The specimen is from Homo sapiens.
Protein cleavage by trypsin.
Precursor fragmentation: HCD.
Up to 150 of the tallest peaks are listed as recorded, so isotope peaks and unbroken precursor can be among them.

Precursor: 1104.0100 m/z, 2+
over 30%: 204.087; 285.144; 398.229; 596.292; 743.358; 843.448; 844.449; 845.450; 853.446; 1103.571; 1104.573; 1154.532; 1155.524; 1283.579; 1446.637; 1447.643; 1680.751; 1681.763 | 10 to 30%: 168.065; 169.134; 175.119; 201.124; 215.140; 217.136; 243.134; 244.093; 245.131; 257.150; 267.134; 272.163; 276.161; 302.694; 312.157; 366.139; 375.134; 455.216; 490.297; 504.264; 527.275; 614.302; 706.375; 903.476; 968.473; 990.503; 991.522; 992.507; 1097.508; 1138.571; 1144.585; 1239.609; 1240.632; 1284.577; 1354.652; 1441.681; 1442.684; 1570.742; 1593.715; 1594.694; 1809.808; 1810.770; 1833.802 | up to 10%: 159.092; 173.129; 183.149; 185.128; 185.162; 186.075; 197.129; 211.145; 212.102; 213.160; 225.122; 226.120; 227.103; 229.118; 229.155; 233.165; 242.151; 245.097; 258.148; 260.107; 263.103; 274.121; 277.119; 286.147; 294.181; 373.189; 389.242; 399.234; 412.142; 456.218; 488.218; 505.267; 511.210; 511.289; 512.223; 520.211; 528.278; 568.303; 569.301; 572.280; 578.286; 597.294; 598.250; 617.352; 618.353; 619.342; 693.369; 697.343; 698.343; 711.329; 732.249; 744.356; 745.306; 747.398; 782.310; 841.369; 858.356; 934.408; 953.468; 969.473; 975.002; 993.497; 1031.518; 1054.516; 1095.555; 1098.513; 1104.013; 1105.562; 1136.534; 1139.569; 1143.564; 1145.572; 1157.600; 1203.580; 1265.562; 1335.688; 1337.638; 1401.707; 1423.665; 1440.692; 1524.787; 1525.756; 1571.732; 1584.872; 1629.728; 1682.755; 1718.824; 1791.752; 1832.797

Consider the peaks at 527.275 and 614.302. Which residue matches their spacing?
The spacing comes out at 87.027. That corresponds to serine (S), residue mass 87.032.

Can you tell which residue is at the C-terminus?
The residue is arginine (R).

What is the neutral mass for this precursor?
2206.005 Da; that is (m/z − 1.00728) times 2.

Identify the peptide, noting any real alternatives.
  (+42.01)-IEIESFYEGEDFSETLTR	almost certain, 99%

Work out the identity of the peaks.
175.119 (y1), 276.161 (y2), 490.297 (y4), 619.342 (y5), 706.375 (y6), 853.446 (y7), 968.473 (y8), 1097.508 (y9), 1154.532 (y10), 1283.579 (y11), 1446.637 (y12), 1593.715 (y13), 1680.751 (y14), 1809.808 (y15), 285.144 (b2), 398.229 (b3), 527.275 (b4), 614.302 (b5), 1136.534 (y10-H2O), 1265.562 (y11-H2O), 1791.752 (y15-H2O), 267.134 (b2-H2O), 596.292 (b5-H2O), 743.358 (b6-H2O), 257.150 (a2), 1104.013 (parent^2+), 197.129 (int(TL-H2O)), 215.140 (int(TL)), 225.122 (int(EI-H2O)), 243.134 (int(EI)), 263.103 (int(DF)), 286.147 (b2 M+1), 399.234 (b3 M+1), 528.278 (b4 M+1), 597.294 (b5-H2O M+1), 744.356 (b6-H2O M+1), 969.473 (y8 M+1), 1098.513 (y9 M+1), 1284.577 (y11 M+1), 1447.643 (y12 M+1), 1681.763 (y14 M+1), 1682.755 (y14 M+2)

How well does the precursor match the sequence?
From the calculated m/z, 1104.0050, an error of +4.6 ppm follows.

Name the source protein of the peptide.
Endoplasmic reticulum chaperone BiP (HSPA5, P11021), residues 307 to 324.

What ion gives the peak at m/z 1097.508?
Assignment for m/z 1097.508: y9, i.e. the last 9 residues (EDFSETLTR), charge 1+.